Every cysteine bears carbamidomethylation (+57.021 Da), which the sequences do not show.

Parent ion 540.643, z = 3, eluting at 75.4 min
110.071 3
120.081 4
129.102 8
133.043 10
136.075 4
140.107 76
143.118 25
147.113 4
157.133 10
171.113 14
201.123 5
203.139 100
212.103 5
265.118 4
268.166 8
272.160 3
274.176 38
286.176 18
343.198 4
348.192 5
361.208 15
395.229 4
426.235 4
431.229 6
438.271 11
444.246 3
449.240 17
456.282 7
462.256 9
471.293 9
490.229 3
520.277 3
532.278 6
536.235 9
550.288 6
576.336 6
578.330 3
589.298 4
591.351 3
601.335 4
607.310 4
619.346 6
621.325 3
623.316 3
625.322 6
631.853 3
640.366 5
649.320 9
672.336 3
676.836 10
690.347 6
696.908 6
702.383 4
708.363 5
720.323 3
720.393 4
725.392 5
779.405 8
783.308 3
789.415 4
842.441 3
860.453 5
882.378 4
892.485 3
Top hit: no confident match
Precursor neutral mass: 1618.907 Da

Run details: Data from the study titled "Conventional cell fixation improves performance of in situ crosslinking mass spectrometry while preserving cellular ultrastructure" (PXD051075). The study covers Escherichia coli and Homo sapiens. The proteins underwent trypsin digestion. Fragmentation was carried out by HCD, with Orbitrap Eclipse as the instrument.